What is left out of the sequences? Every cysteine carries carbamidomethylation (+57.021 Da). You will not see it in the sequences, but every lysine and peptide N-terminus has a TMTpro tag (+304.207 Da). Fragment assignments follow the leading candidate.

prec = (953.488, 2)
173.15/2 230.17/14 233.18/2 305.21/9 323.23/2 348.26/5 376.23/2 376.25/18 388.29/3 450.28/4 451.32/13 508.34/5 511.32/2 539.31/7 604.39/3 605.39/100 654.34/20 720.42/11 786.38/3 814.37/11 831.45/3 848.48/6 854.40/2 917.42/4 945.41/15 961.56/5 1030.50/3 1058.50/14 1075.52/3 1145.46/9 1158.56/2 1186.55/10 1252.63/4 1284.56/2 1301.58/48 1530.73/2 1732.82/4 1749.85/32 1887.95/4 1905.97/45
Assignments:
* 305.21 = whole tag
* 348.26 = a1
* 376.25 = b1
* 451.32 = y1
* 508.34 = y2
* 511.32 = a2
* 539.31 = b2
* 605.39 = y3
* 654.34 = b3
* 720.42 = y4
* 786.38 = a4
* 814.37 = b4
* 831.45 = y5-NH3
* 848.48 = y5
* 917.42 = a5
* 945.41 = b5
* 961.56 = y6
* 1030.50 = a6
* 1058.50 = b6
* 1158.56 = a7
* 1186.55 = b7
* 1252.63 = y8
* 1284.56 = b8-NH3
* 1301.58 = b8
* 1530.73 = y10
* 1905.97 = parent
Sequence: AYDCMLQDPGK [99%]
Modified residues: only the fixed ones; Molecular formula: C70[13C]14H134N16[15N]4O25S2; Matched intensity: 81%; Bond coverage: 10 of 10; Source protein: Supervillin isoform X1 (SVIL, A0A9F5IXR4); Residues: 2100-2110; Organism: Python bivittatus; Measured neutral mass: 1904.961 Da

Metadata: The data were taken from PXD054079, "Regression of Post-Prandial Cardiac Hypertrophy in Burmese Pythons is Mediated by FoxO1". The sample is from Python bivittatus. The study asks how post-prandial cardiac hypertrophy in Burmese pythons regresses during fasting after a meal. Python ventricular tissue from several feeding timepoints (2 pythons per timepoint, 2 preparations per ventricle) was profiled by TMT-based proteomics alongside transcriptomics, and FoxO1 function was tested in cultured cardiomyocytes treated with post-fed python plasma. The sample: material: heart ventricle tissue; mixed: pooled feeding timepoints (TMT multiplex). The proteins had been digested by trypsin. The mass spectrometer was Q Exactive HF-X. Fragment m/z values are singly charged equivalents where a charge could be assigned, and as recorded otherwise.